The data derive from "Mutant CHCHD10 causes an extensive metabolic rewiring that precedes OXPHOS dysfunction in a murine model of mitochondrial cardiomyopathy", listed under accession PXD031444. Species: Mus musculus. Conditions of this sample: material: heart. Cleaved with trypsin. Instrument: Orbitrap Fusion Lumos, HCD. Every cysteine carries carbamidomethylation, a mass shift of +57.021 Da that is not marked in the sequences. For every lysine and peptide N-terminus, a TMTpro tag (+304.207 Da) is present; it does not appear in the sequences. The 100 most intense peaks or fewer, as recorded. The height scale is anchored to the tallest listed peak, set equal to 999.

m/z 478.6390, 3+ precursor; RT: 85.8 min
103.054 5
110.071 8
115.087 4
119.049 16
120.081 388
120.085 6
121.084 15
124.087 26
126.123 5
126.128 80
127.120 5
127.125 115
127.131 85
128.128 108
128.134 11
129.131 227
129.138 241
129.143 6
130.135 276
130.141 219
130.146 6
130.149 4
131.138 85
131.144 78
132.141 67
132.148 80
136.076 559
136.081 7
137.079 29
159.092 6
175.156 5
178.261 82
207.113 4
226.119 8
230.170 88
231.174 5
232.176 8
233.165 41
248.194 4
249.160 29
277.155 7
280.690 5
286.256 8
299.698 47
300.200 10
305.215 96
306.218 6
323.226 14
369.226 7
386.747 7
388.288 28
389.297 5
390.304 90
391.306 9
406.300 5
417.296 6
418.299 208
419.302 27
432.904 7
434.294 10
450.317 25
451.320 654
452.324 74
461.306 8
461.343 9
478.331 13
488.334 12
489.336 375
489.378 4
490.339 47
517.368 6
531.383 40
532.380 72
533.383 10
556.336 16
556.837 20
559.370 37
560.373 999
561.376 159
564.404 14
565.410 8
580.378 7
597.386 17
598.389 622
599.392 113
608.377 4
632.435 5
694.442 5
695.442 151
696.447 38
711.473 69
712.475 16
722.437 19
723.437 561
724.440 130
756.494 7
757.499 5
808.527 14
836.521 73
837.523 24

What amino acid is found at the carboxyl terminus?
The residue is lysine (K).

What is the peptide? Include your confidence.
IAAYLFK - 99%

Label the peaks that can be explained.
y1 451.320
y2 598.389
y2^2 299.698
y3 711.473
b1 418.299
b2 489.336
b3 560.373
b4 723.437
b5 836.521
y1-NH3 434.294
y2-H2O 580.378
y3-NH3 694.442
a1 390.304
a2 461.343
a3 532.380
a4 695.442
a5 808.527
YL-CO internal 249.160
YL internal 277.155
immonium F 120.081
immonium Y 136.076
cleaved tag 305.215
reporter ion 126.123
reporter ion 126.128
reporter ion 127.120
reporter ion 127.125
reporter ion 127.131
reporter ion 128.128
reporter ion 128.134
reporter ion 129.131
reporter ion 129.138
reporter ion 129.143
reporter ion 130.135
reporter ion 130.141
reporter ion 130.146
reporter ion 131.138
reporter ion 131.144
reporter ion 132.141
reporter ion 132.148
immonium F+i 121.084
immonium Y+i 137.079
y2^2+i 300.200
cleaved tag+i 306.218
a1+i 391.306
b1+i 419.302
y1+i 452.324
b2+i 490.339
a3+i 533.383
b3+i 561.376
y2+i 599.392
a4+i 696.447
y3+i 712.475
b4+i 724.440
b5+i 837.523